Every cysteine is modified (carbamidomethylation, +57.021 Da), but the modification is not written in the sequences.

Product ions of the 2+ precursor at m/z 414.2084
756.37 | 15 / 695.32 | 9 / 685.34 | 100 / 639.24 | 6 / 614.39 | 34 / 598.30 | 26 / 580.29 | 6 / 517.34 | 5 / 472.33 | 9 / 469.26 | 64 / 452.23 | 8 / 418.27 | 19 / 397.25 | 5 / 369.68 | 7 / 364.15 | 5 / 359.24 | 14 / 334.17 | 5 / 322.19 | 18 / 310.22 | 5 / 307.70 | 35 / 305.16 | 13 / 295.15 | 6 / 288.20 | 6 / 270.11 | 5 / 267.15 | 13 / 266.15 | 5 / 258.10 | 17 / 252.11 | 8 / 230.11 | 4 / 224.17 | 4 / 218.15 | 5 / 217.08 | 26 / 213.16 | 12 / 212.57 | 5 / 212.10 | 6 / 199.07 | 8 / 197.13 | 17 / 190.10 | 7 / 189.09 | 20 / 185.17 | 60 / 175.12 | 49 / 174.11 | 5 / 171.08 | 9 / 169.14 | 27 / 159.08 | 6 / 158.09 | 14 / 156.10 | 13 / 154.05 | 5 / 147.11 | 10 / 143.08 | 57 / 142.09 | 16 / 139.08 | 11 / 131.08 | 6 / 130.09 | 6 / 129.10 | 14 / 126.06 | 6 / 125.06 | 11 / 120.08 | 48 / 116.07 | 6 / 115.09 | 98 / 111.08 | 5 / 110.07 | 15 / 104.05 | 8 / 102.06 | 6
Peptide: AAYEAFR
Est. probability: 80%
Other candidates: another sequence or form (confidence 20%)
Peak labels: 102.06 is immonium E, 115.09 is a2, 120.08 is immonium F, 143.08 is b2, 158.09 is y1-NH3, 175.12 is y1, 305.16 is y2-NH3, 322.19 is y2, 334.17 is y5-H2O²⁺, 364.15 is internal-AYE, 369.68 is y6-H2O²⁺, 685.34 is y5, 756.37 is y6

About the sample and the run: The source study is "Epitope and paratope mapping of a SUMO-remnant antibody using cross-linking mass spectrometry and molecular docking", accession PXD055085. Species: Oryctolagus sp. 'Rabbit_OD'. The sample: material: purified SUMO-remnant antibody; treatment: cross-linked with NQTGG peptide (DSS). Proteins were proteolysed with trypsin.